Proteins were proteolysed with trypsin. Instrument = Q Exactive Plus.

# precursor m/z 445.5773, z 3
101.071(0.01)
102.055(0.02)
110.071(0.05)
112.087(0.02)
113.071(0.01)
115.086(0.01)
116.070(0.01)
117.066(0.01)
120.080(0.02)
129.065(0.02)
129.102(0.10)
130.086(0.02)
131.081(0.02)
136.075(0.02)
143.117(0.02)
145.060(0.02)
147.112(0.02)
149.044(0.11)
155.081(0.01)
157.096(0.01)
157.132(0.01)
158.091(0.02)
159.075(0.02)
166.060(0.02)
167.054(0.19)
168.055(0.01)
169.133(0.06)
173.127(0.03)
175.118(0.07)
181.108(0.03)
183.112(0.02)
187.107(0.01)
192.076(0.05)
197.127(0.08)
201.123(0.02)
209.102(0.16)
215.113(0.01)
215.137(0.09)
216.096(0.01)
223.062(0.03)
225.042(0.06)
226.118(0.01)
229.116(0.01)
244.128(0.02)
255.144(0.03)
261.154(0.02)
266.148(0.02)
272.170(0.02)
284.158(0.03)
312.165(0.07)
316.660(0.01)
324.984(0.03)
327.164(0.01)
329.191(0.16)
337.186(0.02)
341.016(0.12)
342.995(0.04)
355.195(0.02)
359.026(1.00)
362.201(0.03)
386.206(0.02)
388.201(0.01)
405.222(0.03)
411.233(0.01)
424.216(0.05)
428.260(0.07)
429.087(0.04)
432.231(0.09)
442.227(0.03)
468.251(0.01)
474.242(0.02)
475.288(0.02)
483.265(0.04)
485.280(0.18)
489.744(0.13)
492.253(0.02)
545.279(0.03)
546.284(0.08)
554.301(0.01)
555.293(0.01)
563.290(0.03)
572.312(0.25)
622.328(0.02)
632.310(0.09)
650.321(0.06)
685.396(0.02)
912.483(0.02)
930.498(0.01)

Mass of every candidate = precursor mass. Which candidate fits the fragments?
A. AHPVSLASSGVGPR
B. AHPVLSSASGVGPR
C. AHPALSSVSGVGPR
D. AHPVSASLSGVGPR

D, AHPVSASLSGVGPR.

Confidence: 99%
Identified fragments: 110.071 (imm(H)), 112.087 (imm(R-17)), 158.091 (y1-17), 175.118 (y1), 181.108 (a2), 209.102 (b2), 226.118 (internal-SGV-18), 244.128 (internal-SGV), 255.144 (y2-17), 266.148 (internal-PVS-18), 272.170 (y2), 284.158 (internal-PVS), 312.165 (y3-17), 316.660 (b7-18^2+), 329.191 (y3), 355.195 (internal-PVSA), 405.222 (b4), 411.233 (y4-17), 428.260 (y4), 442.227 (internal-PVSAS), 468.251 (y5-17), 474.242 (b5-18), 485.280 (y5), 492.253 (b5), 545.279 (b6-18), 554.301 (y6-18), 563.290 (b6), 572.312 (y6), 622.328 (a7), 632.310 (b7-18), 650.321 (b7), 685.396 (y7), 912.483 (y10-18), 930.498 (y10)